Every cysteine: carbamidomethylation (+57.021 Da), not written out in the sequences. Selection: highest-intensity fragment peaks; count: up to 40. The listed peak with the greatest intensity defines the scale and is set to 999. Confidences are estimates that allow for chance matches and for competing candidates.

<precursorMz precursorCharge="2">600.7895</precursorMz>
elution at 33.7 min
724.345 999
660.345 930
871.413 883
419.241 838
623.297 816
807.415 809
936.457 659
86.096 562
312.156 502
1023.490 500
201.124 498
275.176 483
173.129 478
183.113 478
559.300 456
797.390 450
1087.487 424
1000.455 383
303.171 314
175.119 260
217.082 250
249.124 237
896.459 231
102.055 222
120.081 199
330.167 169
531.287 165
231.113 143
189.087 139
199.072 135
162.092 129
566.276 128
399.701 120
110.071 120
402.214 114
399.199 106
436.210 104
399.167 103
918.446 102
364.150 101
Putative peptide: LSEFTGM(+15.99)PFR, 99%
Mods: oxidation on M7; Chemical formula: C54H81N13O16S; Precursor mass error: -0.0 ppm; Bonds covered: 8 of 9; From protein: Aspartate ammonia-lyase (aspA, A0A2M8TWL4); Taxon: Prevotella intermedia; Order not fixed by the main ion series: P8-F9
Peak labels:
724.345 999 <y6>
660.345 930 <y6-CH4SO>
871.413 883 <y7>
419.241 838 <y3>
623.297 816 <y5>
807.415 809 <y7-CH4SO>
936.457 659 <y8-CH4SO>
86.096 562 <imm(L/I)>
312.156 502 <y5++>
1023.490 500 <y9-CH4SO>
201.124 498 <b2>
275.176 483 <?>
173.129 478 <a2>
183.113 478 <b2-H2O>
559.300 456 <y5-CH4SO>
797.390 450 <?>
1087.487 424 <y9>
1000.455 383 <y8>
303.171 314 <?>
175.119 260 <y1>
217.082 250 <int(SE)>
249.124 237 <int(FT)>
896.459 231 <?>
102.055 222 <imm(E)>
120.081 199 <imm(F)>
330.167 169 <b3>
531.287 165 <?>
231.113 143 <int(FT-H2O)>
189.087 139 <int(SE-CO)>
199.072 135 <int(SE-H2O)>
162.092 129 <?>
566.276 128 <y4>
399.701 120 <?>
110.071 120 <?>
402.214 114 <y3-NH3>
399.199 106 <?>
436.210 104 <y7++>
399.167 103 <?>
918.446 102 <?>
364.150 101 <int(SEF)>

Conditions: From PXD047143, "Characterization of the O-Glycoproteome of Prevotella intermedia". The sample material stems from Prevotella intermedia ATCC 25611 = DSM 20706. Cells lysed and fractionated; SDS-PAGE into 12 gel segments, in-gel trypsin digestion; Dionex UHPLC with Orbitrap Fusion Lumos, FAIMS, HCD/CID/ETD/EThcD. For digestion, trypsin was used. Mass spectrometer: Orbitrap Fusion Lumos.